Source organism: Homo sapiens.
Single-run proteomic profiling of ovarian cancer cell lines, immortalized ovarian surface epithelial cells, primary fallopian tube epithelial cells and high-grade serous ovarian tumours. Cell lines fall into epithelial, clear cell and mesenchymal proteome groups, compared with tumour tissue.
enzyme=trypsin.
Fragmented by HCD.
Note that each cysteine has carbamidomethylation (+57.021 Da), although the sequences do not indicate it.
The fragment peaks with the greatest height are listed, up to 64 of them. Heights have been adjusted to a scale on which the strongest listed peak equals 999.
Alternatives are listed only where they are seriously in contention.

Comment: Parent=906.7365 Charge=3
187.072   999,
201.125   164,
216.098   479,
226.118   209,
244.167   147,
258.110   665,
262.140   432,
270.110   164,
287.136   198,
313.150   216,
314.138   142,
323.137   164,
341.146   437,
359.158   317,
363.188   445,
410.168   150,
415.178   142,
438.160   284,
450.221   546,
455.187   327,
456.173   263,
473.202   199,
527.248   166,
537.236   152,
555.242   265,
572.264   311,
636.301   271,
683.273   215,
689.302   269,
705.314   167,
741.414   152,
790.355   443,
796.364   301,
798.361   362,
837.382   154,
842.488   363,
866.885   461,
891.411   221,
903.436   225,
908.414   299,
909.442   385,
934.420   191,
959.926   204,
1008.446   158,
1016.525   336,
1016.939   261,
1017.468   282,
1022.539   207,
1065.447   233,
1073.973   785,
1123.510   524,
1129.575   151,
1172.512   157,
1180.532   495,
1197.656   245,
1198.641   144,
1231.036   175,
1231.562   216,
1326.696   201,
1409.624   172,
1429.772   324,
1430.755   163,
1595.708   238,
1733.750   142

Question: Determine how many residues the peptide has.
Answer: Number of residues: 23.

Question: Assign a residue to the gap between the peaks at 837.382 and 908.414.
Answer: Observed difference: 71.032. Matching residue: alanine (A). Residue mass: 71.037.

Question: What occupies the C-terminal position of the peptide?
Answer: K = lysine.

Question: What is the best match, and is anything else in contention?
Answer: ADATNVNNWHWTERDASNWSTDK
Reliability: very high, 99%

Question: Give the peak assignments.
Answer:
187.072	b2
216.098	internal TN
258.110	b3
262.140	y2
287.136	internal ATN
341.146	b4-H2O
359.158	b4
363.188	y3
450.221	y4
455.187	b5-H2O
456.173	b5-NH3
473.202	b5
555.242	b6-NH3
572.264	b6
636.301	y5
705.314	y12(2+)
798.361	y13(2+)
837.382	y7
866.885	y14(2+)
908.414	y8
959.926	y15(2+)
1008.446	y16-NH3(2+)
1016.939	y16(2+)
1065.447	y17-NH3(2+)
1073.973	y17(2+)
1123.510	b10
1180.532	y19(2+)
1231.036	y20(2+)
1409.624	y12
1595.708	y13

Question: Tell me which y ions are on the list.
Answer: y2, y3, y4, y5, y7, y8, y12, y13, y14, y15, y16, y17, y19 and y20.

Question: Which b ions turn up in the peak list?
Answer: b2, b3, b4, b5, b6 and b10.

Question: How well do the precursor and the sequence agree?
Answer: The calculated value is m/z 906.7358, and the resulting error is +0.8 ppm.